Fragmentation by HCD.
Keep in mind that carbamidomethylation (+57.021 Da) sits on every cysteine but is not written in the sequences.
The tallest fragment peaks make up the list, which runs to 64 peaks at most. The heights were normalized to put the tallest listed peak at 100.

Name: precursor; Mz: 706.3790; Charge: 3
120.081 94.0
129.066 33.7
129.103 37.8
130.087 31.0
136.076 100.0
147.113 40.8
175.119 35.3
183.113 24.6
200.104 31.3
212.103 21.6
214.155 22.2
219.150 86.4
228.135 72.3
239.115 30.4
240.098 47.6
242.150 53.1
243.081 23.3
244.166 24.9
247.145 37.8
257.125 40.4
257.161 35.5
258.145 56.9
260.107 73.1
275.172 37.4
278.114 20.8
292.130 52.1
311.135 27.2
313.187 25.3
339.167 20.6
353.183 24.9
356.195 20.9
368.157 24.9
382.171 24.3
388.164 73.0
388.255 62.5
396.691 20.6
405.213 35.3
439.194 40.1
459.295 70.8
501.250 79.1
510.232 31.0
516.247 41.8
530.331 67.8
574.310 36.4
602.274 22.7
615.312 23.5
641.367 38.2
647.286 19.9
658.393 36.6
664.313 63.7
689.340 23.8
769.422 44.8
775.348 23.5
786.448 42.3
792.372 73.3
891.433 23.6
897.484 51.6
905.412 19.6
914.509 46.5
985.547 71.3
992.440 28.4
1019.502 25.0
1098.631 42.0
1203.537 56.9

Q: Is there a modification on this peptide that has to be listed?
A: Negative.

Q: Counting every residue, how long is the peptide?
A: Residue count: 18.

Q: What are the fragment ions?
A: [(147.113, "y1 +K"), (275.172, "y2 +Q"), (388.255, "y3 +L"), (459.295, "y4 +A"), (530.331, "y5 +A"), (658.393, "y6 +Q"), (786.448, "y7 +Q"), (914.509, "y8 +Q"), (985.547, "y9 +A"), (1098.631, "y10 +L"), (260.107, "b2 +MQ"), (388.164, "b3 +Q"), (501.250, "b4 +L"), (664.313, "b5 +Y"), (792.372, "b6 +Q"), (891.433, "b7 +V"), (1019.502, "b8 +Q"), (129.103, "y1-H2O"), (130.087, "y1-NH3"), (257.161, "y2-H2O"), (258.145, "y2-NH3"), (641.367, "y6-NH3"), (769.422, "y7-NH3"), (897.484, "y8-NH3"), (243.081, "b2-NH3"), (647.286, "b5-NH3"), (775.348, "b6-NH3"), (200.104, "int(AQ)"), (214.155, "int(QL-CO)"), (228.135, "int(QV)"), (242.150, "int(QL)"), (257.125, "int(QQ)"), (292.130, "int(YQ)"), (313.187, "int(QLA)"), (356.195, "int(QVQ)"), (405.213, "int(QLY)"), (136.076, "imm Y")]

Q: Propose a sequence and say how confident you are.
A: MQQLYQVQLAQQQAALQK [0.99]

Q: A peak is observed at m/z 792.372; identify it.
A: m/z 792.372 is assigned as b6, that is, the first 6 residues (MQQLYQ), charge 1+.

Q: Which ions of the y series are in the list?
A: y1, y2, y3, y4, y5, y6, y7, y8, y9 and y10.

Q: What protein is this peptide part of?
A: Golgi resident protein GCP60 (ACBD3, Q9H3P7), residues 289 to 306.